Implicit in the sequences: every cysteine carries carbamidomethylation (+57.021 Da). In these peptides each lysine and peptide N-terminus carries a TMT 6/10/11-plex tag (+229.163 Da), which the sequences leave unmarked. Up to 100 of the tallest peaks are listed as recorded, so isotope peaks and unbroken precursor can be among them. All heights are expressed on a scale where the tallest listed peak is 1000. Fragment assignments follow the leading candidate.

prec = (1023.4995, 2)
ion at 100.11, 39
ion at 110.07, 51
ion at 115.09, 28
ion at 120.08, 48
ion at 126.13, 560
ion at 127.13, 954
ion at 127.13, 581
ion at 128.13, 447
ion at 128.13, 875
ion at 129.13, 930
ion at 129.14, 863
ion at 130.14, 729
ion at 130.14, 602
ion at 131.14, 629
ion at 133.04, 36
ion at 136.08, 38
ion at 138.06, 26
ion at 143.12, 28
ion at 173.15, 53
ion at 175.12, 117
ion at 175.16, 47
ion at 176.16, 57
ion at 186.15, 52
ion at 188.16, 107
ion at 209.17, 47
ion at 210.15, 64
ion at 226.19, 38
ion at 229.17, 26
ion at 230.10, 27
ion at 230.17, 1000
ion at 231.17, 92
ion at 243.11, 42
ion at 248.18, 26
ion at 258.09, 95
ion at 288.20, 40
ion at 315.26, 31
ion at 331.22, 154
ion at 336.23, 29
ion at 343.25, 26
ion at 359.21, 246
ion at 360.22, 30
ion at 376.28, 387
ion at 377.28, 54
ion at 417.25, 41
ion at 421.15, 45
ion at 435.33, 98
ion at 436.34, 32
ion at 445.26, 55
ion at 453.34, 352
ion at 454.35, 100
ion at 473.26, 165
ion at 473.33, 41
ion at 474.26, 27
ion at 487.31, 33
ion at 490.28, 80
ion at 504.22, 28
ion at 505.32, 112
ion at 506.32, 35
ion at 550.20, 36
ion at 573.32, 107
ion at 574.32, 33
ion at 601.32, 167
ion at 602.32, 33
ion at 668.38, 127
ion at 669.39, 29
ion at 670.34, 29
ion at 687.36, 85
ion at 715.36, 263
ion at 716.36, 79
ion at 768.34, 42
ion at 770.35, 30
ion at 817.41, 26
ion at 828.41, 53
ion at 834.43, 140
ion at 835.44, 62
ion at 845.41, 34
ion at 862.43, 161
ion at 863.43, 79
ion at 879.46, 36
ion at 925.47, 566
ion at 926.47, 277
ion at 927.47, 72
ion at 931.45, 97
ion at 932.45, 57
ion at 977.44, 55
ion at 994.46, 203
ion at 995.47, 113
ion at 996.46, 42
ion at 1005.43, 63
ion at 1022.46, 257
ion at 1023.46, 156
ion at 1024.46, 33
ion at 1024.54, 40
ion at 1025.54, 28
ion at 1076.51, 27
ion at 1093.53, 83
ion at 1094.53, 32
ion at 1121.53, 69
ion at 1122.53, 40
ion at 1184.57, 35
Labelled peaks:
376.28	y1 +K
505.32	y2 +E
668.38	y3 +Y
828.41	y4 +C
925.47	y5 +P
1184.57	y7 +CV
359.21	b1 +E
473.26	b2 +N
601.32	b3 +Q
715.36	b4 +N
862.43	b5 +F
1121.53	b7 +CV
487.31	y2-H2O
845.41	b5-NH3
1005.43	b6-NH3
331.22	a1
445.26	a2
573.32	a3
687.36	a4
834.43	a5
1093.53	a7
230.10	int. PC-CO
243.11	int. NQ
258.09	int. PC
421.15	int. PCY
504.22	int. NQNF
550.20	int. PCYE
120.08	Imm-F
133.04	Imm-C(cam)
136.08	Imm-Y
230.17	cleaved tag
126.13	reporter
127.13	reporter
127.13	reporter
128.13	reporter
128.13	reporter
129.13	reporter
129.14	reporter
130.14	reporter
130.14	reporter
131.14	reporter
231.17	cleaved tag M+1
360.22	b1 M+1
377.28	y1 M+1
474.26	b2 M+1
506.32	y2 M+1
574.32	a3 M+1
602.32	b3 M+1
669.39	y3 M+1
716.36	b4 M+1
835.44	a5 M+1
863.43	b5 M+1
926.47	y5 M+1
927.47	y5 M+2
1094.53	a7 M+1
1122.53	b7 M+1
Candidate sequences: {"ENQNFCVPCYEK": "confident"}
Theoretical neutral mass: 2044.9752 Da | Precursor error: +4.5 ppm | Explained intensity: 81% | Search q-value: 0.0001 | Source protein: Four and a half LIM domains protein 2 (Fhl2, O70433) | Position in protein: 145-156 | Measured neutral mass: 2044.984 Da | Stretches of unproven order: C6-V7

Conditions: The sample was taken from Mus musculus. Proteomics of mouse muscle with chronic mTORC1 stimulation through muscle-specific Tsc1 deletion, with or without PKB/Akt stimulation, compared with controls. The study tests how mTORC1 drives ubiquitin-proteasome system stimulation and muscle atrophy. Sample conditions: material: skeletal muscle. Digestion: trypsin. For these measurements the instrument was Q Exactive HF.